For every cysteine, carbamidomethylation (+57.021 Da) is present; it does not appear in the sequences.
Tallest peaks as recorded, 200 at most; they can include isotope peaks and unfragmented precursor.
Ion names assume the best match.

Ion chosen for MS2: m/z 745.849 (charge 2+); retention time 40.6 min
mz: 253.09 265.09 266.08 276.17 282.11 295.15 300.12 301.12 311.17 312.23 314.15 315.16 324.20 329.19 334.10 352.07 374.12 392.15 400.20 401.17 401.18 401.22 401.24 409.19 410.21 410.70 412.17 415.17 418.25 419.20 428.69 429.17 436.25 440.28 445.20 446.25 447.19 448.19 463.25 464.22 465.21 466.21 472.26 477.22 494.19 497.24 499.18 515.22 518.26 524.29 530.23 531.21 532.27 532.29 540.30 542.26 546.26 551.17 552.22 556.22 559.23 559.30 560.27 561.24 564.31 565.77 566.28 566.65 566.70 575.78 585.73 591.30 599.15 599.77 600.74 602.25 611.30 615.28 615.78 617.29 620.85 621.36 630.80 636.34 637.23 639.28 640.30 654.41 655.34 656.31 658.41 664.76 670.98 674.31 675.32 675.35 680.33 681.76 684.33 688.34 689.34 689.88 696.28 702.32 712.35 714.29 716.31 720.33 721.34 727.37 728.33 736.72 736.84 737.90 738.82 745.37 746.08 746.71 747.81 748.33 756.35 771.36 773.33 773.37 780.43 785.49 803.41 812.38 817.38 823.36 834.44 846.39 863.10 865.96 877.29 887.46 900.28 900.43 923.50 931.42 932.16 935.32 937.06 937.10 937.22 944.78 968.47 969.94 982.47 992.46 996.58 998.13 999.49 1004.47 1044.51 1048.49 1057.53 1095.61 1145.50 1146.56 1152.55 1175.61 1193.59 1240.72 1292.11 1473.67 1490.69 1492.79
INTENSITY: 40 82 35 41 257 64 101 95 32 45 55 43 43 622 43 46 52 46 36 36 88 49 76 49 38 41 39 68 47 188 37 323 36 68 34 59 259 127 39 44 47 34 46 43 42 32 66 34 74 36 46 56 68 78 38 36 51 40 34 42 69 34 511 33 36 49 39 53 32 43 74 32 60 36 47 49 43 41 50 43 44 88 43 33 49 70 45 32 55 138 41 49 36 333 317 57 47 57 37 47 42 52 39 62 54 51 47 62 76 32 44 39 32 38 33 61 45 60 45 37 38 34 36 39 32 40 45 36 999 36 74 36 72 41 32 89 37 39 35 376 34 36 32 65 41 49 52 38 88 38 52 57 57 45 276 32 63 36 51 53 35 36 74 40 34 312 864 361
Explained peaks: 282.11 is b3-H2O, 300.12 is b3, 329.19 is y3, 429.17 is b4-H2O, 447.19 is b4, 448.19 is b4 isotope, 472.26 is internal FLNP, 532.27 is a5, 542.26 is b5-H2O, 560.27 is b5, 591.30 is y5, 630.80 is y11-H2O++, 656.31 is b6-H2O, 674.31 is b6, 688.34 is y12++, 702.32 is y6-H2O, 720.33 is y6, 736.84 is precursor-H2O++, 771.36 is b7, 817.38 is y7, 931.42 is y8, 1044.51 is y9, 1145.50 is b10-NH3, 1490.69 is precursor
Proposed peptide: DPSFLNPEFDPGR
Match confidence: very high
Mods: none
Elemental formula: C67H95N17O22
Calculated monoisotopic mass: 1489.6838 Da
Matched intensity: 42%
Bond coverage: 8 of 12
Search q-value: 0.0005
Precursor neutral mass: 1489.683 Da

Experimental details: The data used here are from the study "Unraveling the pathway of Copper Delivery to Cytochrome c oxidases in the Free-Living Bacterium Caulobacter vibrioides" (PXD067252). Sample origin: Caulobacter vibrioides NA1000. Recorded for this sample: strain: NA1000; material: whole cells. Proteins were digested with trypsin. MS/MS acquired on timsTOF Pro.